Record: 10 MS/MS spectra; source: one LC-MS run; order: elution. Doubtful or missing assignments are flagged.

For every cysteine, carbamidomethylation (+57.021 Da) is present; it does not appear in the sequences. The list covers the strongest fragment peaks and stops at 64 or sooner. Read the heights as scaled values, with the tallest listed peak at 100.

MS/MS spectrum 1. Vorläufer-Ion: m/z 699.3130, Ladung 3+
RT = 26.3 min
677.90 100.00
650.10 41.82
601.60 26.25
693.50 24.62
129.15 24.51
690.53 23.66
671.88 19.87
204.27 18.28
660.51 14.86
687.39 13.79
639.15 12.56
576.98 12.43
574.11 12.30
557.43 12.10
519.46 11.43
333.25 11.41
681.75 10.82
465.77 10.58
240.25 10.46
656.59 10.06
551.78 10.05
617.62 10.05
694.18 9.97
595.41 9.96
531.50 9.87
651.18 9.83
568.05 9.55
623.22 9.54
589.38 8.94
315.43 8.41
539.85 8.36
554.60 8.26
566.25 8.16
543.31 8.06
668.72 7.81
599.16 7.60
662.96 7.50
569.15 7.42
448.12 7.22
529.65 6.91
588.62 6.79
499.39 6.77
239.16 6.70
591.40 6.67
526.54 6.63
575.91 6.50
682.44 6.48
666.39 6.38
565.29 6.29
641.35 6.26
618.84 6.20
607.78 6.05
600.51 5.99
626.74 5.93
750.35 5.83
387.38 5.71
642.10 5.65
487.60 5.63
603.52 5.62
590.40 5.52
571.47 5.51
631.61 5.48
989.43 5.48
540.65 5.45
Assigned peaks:
  129.15 b2²⁺ or y1-H2O
  690.53 y6
  204.27 y2
  333.25 y3
  240.25 b2-NH3
  656.59 y16³⁺
  448.12 y4
  239.16 b2-H2O
Proposed peptide: KQEEQM(ox)ETEQQNKDEGK picked at isotope +1
Reliability: strong, 85%
Not ruled out: other, very weak, 15%
Observed mass: 2094.917 Da (M+1 peak)

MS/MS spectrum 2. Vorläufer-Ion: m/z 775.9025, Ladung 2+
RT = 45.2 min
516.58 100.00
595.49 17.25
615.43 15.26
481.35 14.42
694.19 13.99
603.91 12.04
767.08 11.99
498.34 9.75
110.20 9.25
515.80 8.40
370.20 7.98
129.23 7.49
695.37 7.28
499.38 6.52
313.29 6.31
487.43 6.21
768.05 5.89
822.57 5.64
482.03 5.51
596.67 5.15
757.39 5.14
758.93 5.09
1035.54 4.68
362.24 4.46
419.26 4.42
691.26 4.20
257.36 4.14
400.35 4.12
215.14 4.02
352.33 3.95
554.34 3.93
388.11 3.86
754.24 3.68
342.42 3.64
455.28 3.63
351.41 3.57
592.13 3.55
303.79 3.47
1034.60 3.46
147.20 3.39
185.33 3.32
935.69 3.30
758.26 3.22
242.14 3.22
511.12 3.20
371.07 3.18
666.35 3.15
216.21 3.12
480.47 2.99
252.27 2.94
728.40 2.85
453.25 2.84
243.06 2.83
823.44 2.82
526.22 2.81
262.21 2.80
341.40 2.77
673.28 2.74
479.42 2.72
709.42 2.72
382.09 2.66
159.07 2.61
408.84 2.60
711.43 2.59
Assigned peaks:
  615.43 y6
  603.91 y11²⁺
  767.08 precursor-H2O²⁺
  498.34 y5-H2O
  110.20 immonium H
  695.37 b6
  1035.54 b9
  362.24 y3
  419.26 y4
  147.20 y1
  728.40 y7
  823.44 b7
  711.43 y7-NH3
Proposed peptide: (carb)-ATEHNVQLVPGSQK
Reliability: strong, 85%
Not ruled out: other, very weak, 15%
Error: +3.6 ppm
Observed mass: 1549.790 Da

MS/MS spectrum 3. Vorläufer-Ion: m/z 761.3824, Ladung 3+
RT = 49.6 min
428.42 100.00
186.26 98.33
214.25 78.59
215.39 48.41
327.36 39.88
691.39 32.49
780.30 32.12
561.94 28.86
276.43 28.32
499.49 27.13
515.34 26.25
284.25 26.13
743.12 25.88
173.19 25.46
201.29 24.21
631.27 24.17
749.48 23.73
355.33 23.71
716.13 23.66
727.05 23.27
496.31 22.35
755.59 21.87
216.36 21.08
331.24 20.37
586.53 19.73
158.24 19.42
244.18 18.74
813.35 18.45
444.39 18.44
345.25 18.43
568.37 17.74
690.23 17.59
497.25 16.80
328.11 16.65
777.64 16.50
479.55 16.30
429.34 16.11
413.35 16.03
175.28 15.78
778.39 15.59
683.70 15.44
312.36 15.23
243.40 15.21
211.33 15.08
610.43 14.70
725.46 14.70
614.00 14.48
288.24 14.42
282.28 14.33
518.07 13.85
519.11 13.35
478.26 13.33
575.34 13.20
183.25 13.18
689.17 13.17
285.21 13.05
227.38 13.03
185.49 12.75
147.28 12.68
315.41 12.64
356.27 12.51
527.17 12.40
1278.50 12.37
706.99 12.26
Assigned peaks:
  561.94 y9²⁺
  515.34 b6
  284.25 b3-H2O
  173.19 a2
  201.29 b2
  355.33 b4-H2O
  755.59 precursor-H2O³⁺
  586.53 b7
  158.24 y1-NH3
  813.35 y14²⁺
  444.39 b5
  568.37 b7-H2O
  175.28 y1
  614.00 y17³⁺
  288.24 y2
  183.25 b2-H2O
Proposed peptide: VTTAAAAAATSQ(deam)DPEQHLTELR
Reliability: weak, 45%
Not ruled out: VTTAAAAAATSQDPEQ(deam)HLTELR, very weak, 25%; VTTAAAAAATSQDPEQHLTELR picked at isotope +1, very weak, 20%
Observed mass: 2281.125 Da

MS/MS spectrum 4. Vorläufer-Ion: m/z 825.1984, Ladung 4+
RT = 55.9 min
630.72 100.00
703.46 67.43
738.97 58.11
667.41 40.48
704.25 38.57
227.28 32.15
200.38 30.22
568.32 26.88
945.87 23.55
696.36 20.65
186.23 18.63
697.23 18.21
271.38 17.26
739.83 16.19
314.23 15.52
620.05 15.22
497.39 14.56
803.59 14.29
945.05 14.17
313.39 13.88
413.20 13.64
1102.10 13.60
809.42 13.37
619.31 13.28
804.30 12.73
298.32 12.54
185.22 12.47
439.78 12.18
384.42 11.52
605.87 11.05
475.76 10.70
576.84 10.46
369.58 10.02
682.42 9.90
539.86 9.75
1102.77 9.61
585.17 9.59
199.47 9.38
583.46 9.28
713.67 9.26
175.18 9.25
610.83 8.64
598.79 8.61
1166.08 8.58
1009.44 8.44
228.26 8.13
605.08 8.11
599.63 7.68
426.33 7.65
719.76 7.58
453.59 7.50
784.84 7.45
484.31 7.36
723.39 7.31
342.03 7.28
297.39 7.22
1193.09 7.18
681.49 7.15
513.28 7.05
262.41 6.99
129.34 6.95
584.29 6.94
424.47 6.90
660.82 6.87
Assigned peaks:
  630.72 y18³⁺
  703.46 y13²⁺
  738.97 y14²⁺
  227.28 b2
  568.32 b6
  696.36 b7
  497.39 b5
  803.59 y15²⁺
  945.05 y18²⁺
  1102.10 y22²⁺
  809.42 b8
  619.31 y11²⁺
  298.32 b3
  185.22 b4²⁺
  576.84 b12²⁺
  175.18 y1
  1166.08 y23²⁺
  1009.44 y19²⁺
  484.31 b10²⁺
Proposed peptide: ILAAQAQLSAQGGAQ(deam)PSVEAPAPPRPTATQLTR
Reliability: moderate, 65%
Not ruled out: ILAAQAQLSAQGGAQPSVEAPAPPRPTATQLTR picked at isotope +1, very weak, 25%; ILAAQAQLSAQGGAQPSVEAPAPPRPTATQ(deam)LTR, very weak, 5%
Observed mass: 3296.764 Da

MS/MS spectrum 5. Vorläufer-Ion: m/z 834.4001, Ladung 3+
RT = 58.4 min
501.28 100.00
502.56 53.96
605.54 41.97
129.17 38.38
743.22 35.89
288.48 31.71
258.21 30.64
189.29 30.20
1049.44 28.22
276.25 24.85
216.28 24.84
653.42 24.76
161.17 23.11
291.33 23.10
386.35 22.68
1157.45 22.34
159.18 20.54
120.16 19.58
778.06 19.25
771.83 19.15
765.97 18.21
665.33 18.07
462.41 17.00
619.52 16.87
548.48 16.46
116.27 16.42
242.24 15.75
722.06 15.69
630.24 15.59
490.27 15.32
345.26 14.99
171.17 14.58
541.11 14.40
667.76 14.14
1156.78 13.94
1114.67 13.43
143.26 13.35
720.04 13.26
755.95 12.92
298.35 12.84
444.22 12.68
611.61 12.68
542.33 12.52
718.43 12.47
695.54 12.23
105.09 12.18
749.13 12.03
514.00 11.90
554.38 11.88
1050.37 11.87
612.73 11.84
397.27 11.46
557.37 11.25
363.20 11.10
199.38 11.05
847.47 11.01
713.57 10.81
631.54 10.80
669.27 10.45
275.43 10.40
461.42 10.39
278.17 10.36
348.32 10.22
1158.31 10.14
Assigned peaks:
  501.28 y5
  129.17 y1-H2O
  258.21 b3-H2O
  189.29 b2
  1049.44 y20²⁺ or b20²⁺
  276.25 b3
  161.17 a2
  291.33 y3
  386.35 y4-H2O or b4-H2O
  771.83 y22³⁺
  665.33 b13²⁺
  722.06 b14²⁺
  630.24 b12²⁺ or y6
  171.17 b2-H2O
  1156.78 y22²⁺
  461.42 b5
Proposed peptide: STSQGAQTSLHCALAEDLEPLSGK picked at isotope +1
Reliability: weak, 40%
Not ruled out: STSQGAQ(deam)TSLHCALAEDLEPLSGK, very weak, 30%; other, very weak, 30%
Observed mass: 2500.178 Da (M+1 peak)

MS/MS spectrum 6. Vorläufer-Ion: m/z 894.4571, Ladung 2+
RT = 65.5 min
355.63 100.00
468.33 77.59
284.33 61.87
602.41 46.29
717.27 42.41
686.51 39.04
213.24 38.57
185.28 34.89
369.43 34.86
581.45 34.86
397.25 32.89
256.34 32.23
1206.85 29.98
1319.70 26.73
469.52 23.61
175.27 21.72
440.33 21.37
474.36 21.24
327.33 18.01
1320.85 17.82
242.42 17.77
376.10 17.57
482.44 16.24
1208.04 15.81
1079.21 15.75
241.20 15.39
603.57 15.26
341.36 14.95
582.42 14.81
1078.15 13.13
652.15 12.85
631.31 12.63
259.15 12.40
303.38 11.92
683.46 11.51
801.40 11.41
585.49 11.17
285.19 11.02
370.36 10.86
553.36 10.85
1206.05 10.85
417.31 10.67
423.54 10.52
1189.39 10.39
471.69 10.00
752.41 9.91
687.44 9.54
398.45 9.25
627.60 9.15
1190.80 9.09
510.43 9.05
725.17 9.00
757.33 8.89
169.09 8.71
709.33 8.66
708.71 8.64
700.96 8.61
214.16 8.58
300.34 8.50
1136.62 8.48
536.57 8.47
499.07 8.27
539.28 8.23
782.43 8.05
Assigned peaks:
  355.63 b4
  468.33 b5
  284.33 b3
  602.41 y5
  717.27 y6 or y12²⁺
  213.24 b2
  185.28 a2
  581.45 b6
  256.34 a3
  1206.85 y10
  1319.70 y11
  469.52 b5 isotope
  175.27 y1
  440.33 a5
  474.36 y4
  327.33 a4
  1320.85 y11 isotope
  1208.04 y10 isotope
  603.57 y5 isotope
  582.42 b6 isotope
  303.38 y2
  553.36 a6
  417.31 y3
  752.41 y13²⁺
  709.33 b7
Proposed peptide: VIAALLQTMEDQGNQR picked at isotope +1
Reliability: strong, 90%
Observed mass: 1786.900 Da (M+1 peak)

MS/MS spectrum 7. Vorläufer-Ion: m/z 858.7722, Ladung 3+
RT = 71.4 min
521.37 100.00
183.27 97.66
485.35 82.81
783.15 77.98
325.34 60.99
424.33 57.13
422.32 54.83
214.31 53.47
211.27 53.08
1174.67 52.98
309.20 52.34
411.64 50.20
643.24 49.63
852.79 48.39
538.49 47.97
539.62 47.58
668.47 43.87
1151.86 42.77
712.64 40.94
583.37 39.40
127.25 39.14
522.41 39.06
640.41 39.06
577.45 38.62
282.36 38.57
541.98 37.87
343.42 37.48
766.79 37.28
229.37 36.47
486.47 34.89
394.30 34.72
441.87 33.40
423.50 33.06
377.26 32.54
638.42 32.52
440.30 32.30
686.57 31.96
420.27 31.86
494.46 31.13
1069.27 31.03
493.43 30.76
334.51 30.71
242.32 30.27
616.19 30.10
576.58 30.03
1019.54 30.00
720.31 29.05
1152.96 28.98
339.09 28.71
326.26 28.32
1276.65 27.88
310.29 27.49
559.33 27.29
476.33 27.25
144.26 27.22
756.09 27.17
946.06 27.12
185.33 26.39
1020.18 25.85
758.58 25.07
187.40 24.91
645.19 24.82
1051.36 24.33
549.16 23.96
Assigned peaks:
  852.79 y16²⁺
  538.49 b5
  1151.86 y10
  583.37 y4
  343.42 b6²⁺
  229.37 b2
  420.27 y3
  720.31 y5
  1152.96 y10 isotope
  144.26 a1
Proposed peptide: K(carb)GPLVFGEPIAASLGTDGTHYWSK
Reliability: very weak, 35%
Not ruled out: other, moderate, 65%
Observed mass: 2573.295 Da

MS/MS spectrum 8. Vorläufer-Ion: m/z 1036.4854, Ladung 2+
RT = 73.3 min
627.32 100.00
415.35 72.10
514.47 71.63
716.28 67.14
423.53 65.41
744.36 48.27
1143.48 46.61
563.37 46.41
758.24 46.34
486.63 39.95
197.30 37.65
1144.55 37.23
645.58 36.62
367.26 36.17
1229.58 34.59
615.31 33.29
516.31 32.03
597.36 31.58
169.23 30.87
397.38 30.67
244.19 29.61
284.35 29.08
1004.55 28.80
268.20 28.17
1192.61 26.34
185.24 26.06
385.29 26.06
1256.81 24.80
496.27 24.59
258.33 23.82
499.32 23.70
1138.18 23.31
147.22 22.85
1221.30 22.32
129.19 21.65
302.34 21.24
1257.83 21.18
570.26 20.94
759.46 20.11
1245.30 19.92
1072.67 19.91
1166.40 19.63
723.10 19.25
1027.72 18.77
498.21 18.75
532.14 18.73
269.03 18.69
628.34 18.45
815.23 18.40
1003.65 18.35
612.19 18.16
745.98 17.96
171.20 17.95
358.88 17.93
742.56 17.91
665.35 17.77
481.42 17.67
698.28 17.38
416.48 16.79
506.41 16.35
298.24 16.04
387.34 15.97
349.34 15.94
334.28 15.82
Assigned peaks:
  627.32 y5
  514.47 b5
  423.53 y3
  744.36 b7
  1143.48 y10
  758.24 y6
  197.30 b2
  1144.55 y10 isotope
  367.26 b4-H2O
  615.31 b6
  597.36 b6-H2O
  169.23 a2
  284.35 b3
  385.29 b4
  1256.81 y11
  496.27 b5-H2O
  147.22 y1
  129.19 y1-H2O
  1257.83 y11 isotope
  570.26 y4
  1072.67 y9
  628.34 y5 isotope
  815.23 b8
Proposed peptide: VPSTETEALASNLMGM(ox)FEK picked at isotope +1
Reliability: moderate, 65%
Not ruled out: VPSTETEALASN(deam)LMGM(ox)FEK, very weak, 15%; other, very weak, 20%
A deamidated peptide is hard to tell from a heavier isotope of the unmodified one.
Observed mass: 2070.956 Da (M+1 peak)

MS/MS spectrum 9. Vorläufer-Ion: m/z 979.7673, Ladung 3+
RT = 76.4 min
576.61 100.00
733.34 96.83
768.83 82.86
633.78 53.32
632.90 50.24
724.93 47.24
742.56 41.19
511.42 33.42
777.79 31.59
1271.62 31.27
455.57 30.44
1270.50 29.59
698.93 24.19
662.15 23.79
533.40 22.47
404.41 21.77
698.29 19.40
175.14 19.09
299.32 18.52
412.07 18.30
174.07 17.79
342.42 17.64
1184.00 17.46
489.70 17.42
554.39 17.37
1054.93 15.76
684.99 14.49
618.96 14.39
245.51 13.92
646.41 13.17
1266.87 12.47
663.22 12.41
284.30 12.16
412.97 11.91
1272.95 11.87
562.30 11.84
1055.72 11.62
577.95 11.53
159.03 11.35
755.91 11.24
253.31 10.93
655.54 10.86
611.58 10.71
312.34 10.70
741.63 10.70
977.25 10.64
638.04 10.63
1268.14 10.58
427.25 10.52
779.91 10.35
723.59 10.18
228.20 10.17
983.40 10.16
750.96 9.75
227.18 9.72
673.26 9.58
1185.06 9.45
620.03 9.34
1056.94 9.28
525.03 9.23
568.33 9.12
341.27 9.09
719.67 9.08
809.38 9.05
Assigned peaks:
  576.61 b9²⁺
  768.83 b13-H2O²⁺
  742.56 b12²⁺
  777.79 b13²⁺
  1270.50 y11
  698.93 b11²⁺
  533.40 y4
  404.41 y3
  175.14 y1 or b1
  228.20 b2-H2O
  983.40 y8
  809.38 y6
Proposed peptide: (carb)-MAPEDHYHQLMSALSEASSFEETQR
Reliability: very weak, 30%
Not ruled out: other, moderate, 70%
Observed mass: 2936.280 Da

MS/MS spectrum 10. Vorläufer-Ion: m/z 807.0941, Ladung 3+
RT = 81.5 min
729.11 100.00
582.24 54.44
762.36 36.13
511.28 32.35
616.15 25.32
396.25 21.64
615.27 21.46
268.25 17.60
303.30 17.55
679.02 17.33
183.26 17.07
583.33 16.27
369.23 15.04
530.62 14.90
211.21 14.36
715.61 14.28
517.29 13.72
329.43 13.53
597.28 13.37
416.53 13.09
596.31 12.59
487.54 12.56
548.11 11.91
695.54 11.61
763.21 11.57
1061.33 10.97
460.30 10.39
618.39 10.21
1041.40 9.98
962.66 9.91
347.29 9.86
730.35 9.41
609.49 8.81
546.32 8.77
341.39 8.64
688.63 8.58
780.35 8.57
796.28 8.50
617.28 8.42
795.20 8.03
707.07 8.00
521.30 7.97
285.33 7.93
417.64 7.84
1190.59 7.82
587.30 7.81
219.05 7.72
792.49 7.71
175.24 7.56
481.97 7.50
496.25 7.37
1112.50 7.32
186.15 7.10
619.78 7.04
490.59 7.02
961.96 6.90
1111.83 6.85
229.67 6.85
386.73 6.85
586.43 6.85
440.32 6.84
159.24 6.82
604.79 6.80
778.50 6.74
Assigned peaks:
  729.11 y13²⁺
  762.36 y6
  616.15 b12²⁺
  615.27 y5 or y11-H2O²⁺
  303.30 y2
  715.61 b14²⁺
  416.53 y3
  487.54 y4
  763.21 y6 isotope
  780.35 b15²⁺
  285.33 y2-H2O
  587.30 b11²⁺
  778.50 y14²⁺
Proposed peptide: (carb)-MEHAAPLAVPLGQAEVFQALQR
Reliability: weak, 50%
Not ruled out: other, weak, 50%
Observed mass: 2418.260 Da

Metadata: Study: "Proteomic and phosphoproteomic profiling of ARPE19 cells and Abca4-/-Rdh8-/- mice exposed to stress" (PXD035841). Organisms in this study: Homo sapiens and Mus musculus. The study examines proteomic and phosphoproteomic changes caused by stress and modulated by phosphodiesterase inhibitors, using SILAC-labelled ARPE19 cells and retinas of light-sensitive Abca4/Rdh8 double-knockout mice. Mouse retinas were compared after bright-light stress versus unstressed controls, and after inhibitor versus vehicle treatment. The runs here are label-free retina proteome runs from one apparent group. The sample: genotype: Abca4-/-Rdh8-/- double knockout; material: retina. Protease used: trypsin. For these measurements the instrument was Orbitrap Fusion Lumos and fragmentation was done by HCD. The fragment scans are low resolution (about ±0.5 m/z).